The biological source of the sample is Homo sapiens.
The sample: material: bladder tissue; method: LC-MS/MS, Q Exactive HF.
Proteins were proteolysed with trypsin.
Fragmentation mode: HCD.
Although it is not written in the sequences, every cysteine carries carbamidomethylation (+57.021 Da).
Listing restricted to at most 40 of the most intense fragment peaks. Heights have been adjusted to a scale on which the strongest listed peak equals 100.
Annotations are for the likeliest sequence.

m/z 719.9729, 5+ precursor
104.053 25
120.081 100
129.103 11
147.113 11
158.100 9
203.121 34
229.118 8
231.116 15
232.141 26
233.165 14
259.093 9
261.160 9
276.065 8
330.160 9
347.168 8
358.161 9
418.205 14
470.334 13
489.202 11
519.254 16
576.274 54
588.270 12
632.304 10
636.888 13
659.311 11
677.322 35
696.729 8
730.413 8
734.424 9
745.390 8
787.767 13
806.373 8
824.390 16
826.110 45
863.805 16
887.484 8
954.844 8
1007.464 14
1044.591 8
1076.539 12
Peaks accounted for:
ion	m/z
y1	147.113
y4	470.334
y11(2+)	636.888
y18(2+)	1044.591
y18(3+)	696.729
y19(3+)	734.424
y20(3+)	787.767
y21(3+)	826.110
y22(3+)	863.805
y23(3+)	887.484
b2	231.116
b4	489.202
b5	588.270
y1-18	129.103
a2	203.121
int VE	229.118
int EE	259.093
int DC	276.065
int VEE	358.161
imm M	104.053
imm F	120.081
Proposed peptides:
- MVEEVFSNAIDCLSDEDKKLPQVEHVLPLLK [90%]
Modified residues: only the fixed ones
Chemical formula: C159H259N39O51S2
Protein match: Exosome RNA helicase MTR4 (MTREX, P42285)
Location: 419-449
Organism: Homo sapiens
Measured neutral mass: 3594.828 Da
Residues whose order the peaks leave open: M1-V2, F6-N8, S14-L20, P21-L27, P28-L30
Another precursor seems to contribute: LFENQLVGPESIAHIGDVMFTGTADGR/4 at m/z 719.36, with y2 232.141, b2 261.160, y3 347.168, y4 418.205, y5 519.254, y6 576.274, b5 632.304, y7 677.322, b6 745.390, y8 824.390